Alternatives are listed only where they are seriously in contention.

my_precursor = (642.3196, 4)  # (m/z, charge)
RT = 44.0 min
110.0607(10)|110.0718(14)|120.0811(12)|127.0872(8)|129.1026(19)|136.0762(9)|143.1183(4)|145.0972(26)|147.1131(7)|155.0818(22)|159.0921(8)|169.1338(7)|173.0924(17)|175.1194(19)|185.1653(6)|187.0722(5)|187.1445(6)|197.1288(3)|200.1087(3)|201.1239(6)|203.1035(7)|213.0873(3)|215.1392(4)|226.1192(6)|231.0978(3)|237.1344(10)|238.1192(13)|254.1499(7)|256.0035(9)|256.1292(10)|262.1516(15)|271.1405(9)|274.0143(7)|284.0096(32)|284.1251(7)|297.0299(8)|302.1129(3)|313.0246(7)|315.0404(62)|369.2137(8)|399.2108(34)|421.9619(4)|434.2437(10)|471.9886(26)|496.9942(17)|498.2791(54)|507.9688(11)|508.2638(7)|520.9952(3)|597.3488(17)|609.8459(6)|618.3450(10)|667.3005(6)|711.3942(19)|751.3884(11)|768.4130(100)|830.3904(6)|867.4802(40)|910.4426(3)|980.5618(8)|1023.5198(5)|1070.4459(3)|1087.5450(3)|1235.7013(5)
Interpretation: ATEGLDWEDKDAPGTLVGNVVHSR
Probability correct: 0.90
Lower-ranked matches: -
Mods: none; Formula: C110H172N32O39; Intensity explained: 62%; Source protein: Neurexophilin-2 (NXPH2, O95156); Species: Homo sapiens; Precursor neutral mass: 2565.249 Da; Stretches of unproven order: A1-T2, E3-A12, P13-T15
Labelled peaks: y7 at 768.4130, y4 at 498.2791, y8 at 867.4802, y3 at 399.2108, a2 at 145.0972, b2-H2O at 155.0818, y6 at 711.3942, y1 at 175.1194, b2 at 173.0924, y5 at 597.3488, y2 at 262.1516, Imm-H at 110.0718, int(PGT-H2O) at 238.1192, y7-NH3 at 751.3884, y12²⁺ at 618.3450, y8²⁺ at 434.2437, int(VH) at 237.1344, int(PGT) at 256.1292, int(VGN) at 271.1405, Imm-W at 159.0921, int(PGTL) at 369.2137, y9 at 980.5618, int(TE-CO) at 203.1035, b3-H2O at 284.1251, int(APG) at 226.1192, int(TL-CO) at 187.1445, int(EG) at 187.0722, int(TL) at 215.1392, int(TE-H2O) at 213.0873, int(TE) at 231.0978, y3²⁺ at 200.1087, int(TL-H2O) at 197.1288, int(DW) at 302.1129

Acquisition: organism=Homo sapiens. Fragmentation type: HCD.